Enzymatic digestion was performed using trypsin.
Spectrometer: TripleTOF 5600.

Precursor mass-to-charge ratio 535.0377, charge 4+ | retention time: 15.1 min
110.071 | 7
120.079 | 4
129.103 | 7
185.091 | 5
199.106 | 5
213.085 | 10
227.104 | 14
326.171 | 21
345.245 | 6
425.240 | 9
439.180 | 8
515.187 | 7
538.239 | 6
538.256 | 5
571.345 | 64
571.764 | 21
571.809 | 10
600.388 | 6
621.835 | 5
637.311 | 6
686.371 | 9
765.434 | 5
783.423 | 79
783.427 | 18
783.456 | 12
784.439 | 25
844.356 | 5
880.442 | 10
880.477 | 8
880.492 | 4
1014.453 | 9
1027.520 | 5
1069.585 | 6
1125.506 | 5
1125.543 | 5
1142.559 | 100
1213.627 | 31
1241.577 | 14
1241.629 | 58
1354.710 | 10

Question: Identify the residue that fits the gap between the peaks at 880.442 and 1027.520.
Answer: The gap equals 147.078 and corresponds to phenylalanine (F), which has a residue mass of 147.068.

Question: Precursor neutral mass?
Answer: The m/z less the proton mass (1.00728), all multiplied by 4, is 2136.122 Da.

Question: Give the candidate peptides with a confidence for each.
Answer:
* KGLSELHDFDVIPDPEVVK [99%]

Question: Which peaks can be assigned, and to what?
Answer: 110.071 = Imm-H, 120.079 = Imm-F, 129.103 = y1-H2O, 185.091 = internal-PD-CO, 199.106 = internal-PE-CO, 213.085 = internal-PD, 227.104 = internal-PE, 326.171 = internal-IPD, 345.245 = y3, 425.240 = internal-DVIP, 439.180 = internal-PDPE, 515.187 = internal-HDFD, 571.345 = y5, 686.371 = y6, 765.434 = b7, 783.423 = y7, 880.442 = b8, 1027.520 = b9, 1125.506 = b10-NH3, 1142.559 = b10, 1213.627 = a11, 1241.629 = b11, 1354.710 = b12

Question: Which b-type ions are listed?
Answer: b7, b8, b9, b10, b11 and b12.